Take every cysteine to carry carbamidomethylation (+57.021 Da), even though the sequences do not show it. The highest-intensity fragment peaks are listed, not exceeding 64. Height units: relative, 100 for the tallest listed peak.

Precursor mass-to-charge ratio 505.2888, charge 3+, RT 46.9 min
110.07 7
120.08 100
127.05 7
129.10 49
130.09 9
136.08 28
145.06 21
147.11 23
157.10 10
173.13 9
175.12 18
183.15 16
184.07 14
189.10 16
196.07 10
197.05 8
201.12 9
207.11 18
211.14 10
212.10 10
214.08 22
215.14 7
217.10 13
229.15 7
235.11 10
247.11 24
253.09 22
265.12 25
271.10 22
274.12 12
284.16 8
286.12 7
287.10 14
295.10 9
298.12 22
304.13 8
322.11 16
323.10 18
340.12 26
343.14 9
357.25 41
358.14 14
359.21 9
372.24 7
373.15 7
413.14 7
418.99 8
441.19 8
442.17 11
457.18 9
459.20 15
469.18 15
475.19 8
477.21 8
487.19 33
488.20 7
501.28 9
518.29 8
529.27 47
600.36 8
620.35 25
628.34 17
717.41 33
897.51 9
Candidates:
#1 SRGVEVESTLVPIK | high, 90%
Chemical formula: C66H116N18O22; Theoretical neutral mass: 1512.8512 Da; Explained intensity: 19%; Bonds covered: 4 of 13; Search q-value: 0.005; Neutral mass: 1512.845 Da; Order not shown by the fragments: S1-E5, E7-V11, P12-I13
Peak identities: y1 147.11 | y3 357.25 | b5 529.27 | b6 628.34 | y1-H2O 129.10 | y1-NH3 130.09 | a5 501.28

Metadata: Protease: trypsin. The instrument was Q Exactive, and the fragmentation method was HCD.